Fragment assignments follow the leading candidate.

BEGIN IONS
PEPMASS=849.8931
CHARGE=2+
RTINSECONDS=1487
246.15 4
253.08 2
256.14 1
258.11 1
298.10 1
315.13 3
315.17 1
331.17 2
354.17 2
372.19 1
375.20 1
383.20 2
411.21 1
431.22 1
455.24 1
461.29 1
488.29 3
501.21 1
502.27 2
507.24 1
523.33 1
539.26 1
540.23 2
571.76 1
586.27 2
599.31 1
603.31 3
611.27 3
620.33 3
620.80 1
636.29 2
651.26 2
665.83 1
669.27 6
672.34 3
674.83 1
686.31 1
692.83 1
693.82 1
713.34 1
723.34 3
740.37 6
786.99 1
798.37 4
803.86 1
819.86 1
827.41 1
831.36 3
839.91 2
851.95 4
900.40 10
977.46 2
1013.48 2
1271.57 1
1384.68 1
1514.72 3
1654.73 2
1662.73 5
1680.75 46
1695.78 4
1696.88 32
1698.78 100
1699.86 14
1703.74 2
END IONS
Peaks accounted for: 246.15 [y2]; 375.20 [y3]; 488.29 [y4]; 603.31 [y5]; 740.37 [y6]; 900.40 [y7]; 1013.48 [y8]; 507.24 [y8++]; 571.76 [y9++]; 1271.57 [y10]; 636.29 [y10++]; 692.83 [y11++]; 315.13 [b2]; 686.31 [b5]; 723.34 [y6-NH3]; 298.10 [b2-NH3]; 539.26 [b4-H2O]; 540.23 [b4-NH3]; 669.27 [b5-NH3]; 1698.78 [p]
Likeliest peptide: QE(+57.02)LEEIC(+57.02)HDLEAR [40%]; alternatively (+57.02)-QELEEIC(+57.02)HDLEAR [30%]
Positional isomers that this scan does not fully resolve.

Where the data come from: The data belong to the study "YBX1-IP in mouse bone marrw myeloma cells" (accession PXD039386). The sample was taken from Mus musculus. The sample: material: bone marrow myeloma cells; treatment: immunoprecipitation with anti-YBX1 antibody; extract: YBX1 immunoprecipitate, in-gel trypsin digest. Protein cleavage by trypsin. Peptides were fragmented with CID and the spectra were recorded on Q Exactive HF.